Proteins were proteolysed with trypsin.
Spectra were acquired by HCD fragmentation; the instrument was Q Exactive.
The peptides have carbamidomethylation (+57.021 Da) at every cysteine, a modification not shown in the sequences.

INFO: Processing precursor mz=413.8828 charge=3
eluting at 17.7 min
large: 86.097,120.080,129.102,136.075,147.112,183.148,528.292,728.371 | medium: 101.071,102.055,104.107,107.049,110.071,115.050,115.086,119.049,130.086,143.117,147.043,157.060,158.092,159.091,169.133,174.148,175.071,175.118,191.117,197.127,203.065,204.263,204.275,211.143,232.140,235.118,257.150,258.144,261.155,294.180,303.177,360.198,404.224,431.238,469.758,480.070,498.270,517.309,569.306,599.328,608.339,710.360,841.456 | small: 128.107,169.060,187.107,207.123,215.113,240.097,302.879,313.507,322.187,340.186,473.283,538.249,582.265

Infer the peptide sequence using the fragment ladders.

In neutral form, the 3+ precursor at m/z 413.8828 has a mass of 1238.627 Da.

y ions, from the C-terminus, starting at water plus a proton (19.018):
y1 147.112: +128.094 = K
y2 294.180: +147.068 = F
y3 431.238: +137.058 = H
y4 528.292: +97.054 = P
y5 599.328: +71.036 = A
y6 728.371: +129.043 = a gap consistent with E
y7 841.456: +113.085 = L/I
MH+ - last y ion: 398.18 = an unread stretch

So far the sequence reads [398.18]L[129.043]APHFK, with masses in place of the unread parts. L is written for L/I.

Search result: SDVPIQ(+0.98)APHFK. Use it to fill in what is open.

The gap of 398.18 is SDVP, calculated 398.180.
The gap of 129.043 is Q(+0.98), calculated 129.043.
Peptide mass: 1238.630 Da (calculated).

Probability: 99%
Assigned peaks: 147.112: y1 | 294.180: y2 | 431.238: y3 | 528.292: y4 | 599.328: y5 | 728.371: y6 | 841.456: y7 | 469.758: y8²⁺ | 313.507: y8³⁺ | 203.065: b2 | 129.102: y1-H2O | 130.086: y1-NH3 | 175.071: a2 | 340.186: PIQ(+0.98) internal | 86.097: immonium L/I | 110.071: immonium H | 120.080: immonium F